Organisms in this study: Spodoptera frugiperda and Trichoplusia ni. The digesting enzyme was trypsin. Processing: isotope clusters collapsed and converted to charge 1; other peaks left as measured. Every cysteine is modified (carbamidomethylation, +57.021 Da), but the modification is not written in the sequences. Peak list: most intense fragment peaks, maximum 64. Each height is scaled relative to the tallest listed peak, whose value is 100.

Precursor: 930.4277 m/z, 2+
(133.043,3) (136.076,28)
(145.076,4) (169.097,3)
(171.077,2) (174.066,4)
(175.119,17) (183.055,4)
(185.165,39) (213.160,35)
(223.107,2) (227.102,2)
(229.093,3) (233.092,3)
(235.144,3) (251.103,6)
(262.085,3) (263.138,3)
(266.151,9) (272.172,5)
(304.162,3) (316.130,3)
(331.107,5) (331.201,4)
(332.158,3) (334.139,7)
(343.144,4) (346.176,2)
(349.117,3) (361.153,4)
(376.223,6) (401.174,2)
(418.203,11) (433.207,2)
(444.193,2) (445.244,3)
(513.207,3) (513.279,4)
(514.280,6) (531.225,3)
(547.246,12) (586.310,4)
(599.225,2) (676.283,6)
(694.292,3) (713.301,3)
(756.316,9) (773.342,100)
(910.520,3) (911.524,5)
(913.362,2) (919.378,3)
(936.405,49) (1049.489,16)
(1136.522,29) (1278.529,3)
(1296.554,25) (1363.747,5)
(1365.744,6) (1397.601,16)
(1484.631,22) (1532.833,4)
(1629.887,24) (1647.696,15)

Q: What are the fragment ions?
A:
y1: 175.119
y2: 304.162
y3: 418.203
y4: 547.246
y5: 676.283
y6: 773.342
y7: 936.405
y8: 1049.489
y9: 1136.522
y10: 1296.554
y11: 1397.601
y12: 1484.631
y13: 1647.696
b2: 213.160
b3: 376.223
y3-NH3: 401.174
y6-NH3: 756.316
y7-NH3: 919.378
b4-H2O: 445.244
a2: 185.165
YS-CO internal: 223.107
PE internal: 227.102
YS-H2O internal: 233.092
VY-CO internal: 235.144
YS internal: 251.103
TC internal: 262.085
VY internal: 263.138
STC-H2O internal: 331.107
CSL-H2O internal: 343.144
STC internal: 349.117
CSL internal: 361.153
immonium C(cam): 133.043
immonium Y: 136.076

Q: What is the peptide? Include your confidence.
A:
1. IVYSTCSLYPEENER	confident

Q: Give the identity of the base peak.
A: m/z 773.342 is identified as y6, representing the last 6 residues (PEENER), charge 1+.

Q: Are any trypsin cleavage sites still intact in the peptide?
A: No missed cleavages.

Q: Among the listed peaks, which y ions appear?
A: y1, y2, y3, y4, y5, y6, y7, y8, y9, y10, y11, y12 and y13.